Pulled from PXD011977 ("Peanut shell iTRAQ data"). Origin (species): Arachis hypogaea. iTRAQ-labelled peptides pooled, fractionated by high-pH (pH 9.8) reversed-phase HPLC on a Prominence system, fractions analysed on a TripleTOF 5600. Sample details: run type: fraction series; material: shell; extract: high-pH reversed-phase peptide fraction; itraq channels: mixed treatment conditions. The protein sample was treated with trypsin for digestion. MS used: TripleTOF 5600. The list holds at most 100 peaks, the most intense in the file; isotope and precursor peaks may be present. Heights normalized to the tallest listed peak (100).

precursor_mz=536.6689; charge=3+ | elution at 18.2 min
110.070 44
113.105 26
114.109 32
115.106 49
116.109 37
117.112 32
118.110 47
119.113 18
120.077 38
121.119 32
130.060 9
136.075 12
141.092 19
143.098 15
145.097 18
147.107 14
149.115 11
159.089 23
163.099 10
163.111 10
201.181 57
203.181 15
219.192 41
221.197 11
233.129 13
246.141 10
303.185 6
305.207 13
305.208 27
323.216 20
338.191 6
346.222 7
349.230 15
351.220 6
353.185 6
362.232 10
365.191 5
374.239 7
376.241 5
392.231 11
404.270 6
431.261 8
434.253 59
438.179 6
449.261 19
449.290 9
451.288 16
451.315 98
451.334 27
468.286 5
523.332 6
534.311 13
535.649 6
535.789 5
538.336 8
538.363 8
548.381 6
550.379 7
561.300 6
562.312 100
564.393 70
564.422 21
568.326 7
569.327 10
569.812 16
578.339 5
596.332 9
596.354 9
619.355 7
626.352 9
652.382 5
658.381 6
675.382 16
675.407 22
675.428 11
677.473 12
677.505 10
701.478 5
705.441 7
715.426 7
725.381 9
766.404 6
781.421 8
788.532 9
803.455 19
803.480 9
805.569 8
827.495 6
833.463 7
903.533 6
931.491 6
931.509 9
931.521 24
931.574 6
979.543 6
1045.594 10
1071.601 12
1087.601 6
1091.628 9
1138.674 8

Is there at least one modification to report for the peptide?
Yes, report an iTRAQ 8-plex tag on the N-terminus and an iTRAQ 8-plex tag on K8.

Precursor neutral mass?
(m/z − 1.00728) × 3 = 1606.985 Da.

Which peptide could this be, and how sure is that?
- (itraq8)-EQIQQIIK(itraq8) | 0.99

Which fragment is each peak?
562.31 b2; 451.32 y1; 564.39 y2; 434.25 b1; 115.11 reporter; 118.11 reporter; 116.11 reporter; 121.12 reporter; 114.11 reporter; 117.11 reporter; 113.11 reporter; 931.52 b5; 675.41 b3; 803.46 b4; 119.11 reporter; 534.31 a2; 677.47 y3; 788.53 y4-NH3; 658.38 b3-NH3

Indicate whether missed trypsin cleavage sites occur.
No missed sites.